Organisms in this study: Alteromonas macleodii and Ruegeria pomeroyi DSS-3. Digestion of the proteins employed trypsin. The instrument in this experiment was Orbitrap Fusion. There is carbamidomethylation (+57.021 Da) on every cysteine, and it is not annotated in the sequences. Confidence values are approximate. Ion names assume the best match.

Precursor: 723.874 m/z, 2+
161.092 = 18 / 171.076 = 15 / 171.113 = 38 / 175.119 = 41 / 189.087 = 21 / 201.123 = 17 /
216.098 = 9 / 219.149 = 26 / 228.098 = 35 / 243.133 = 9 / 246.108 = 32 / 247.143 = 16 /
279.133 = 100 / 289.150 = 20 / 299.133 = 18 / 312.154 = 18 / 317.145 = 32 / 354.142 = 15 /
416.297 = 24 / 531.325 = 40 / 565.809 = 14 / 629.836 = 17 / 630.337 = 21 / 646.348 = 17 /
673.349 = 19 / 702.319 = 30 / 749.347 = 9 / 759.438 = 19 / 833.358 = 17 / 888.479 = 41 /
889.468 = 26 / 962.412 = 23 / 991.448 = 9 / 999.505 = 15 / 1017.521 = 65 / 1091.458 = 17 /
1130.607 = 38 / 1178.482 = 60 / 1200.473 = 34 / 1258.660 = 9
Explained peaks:
mz,ion
416.30,y3+
531.33,y4+
646.35,y5+
759.44,y6+
888.48,y7+
1017.52,y8+
1130.61,y9+
565.81,y9++
1258.66,y11+
629.84,y11++
673.35,y12++
189.09,b2+
246.11,b3+
317.15,b4+
999.51,y8-H2O+
171.08,b2-H2O+
228.10,b3-H2O+
299.13,b4-H2O+
161.09,a2+
289.15,a4+
216.10,int. SGA
243.13,int. LE
630.34,y11++ isotope
Best match: TSGALEELDDRIK (99%)
Mods: none; Monoisotopic mass: 1445.7362 Da; Intensity explained: 52%; Backbone bonds with an ion: 10 of 12; Taxon: Ruegeria pomeroyi; Observed mass: 1445.733 Da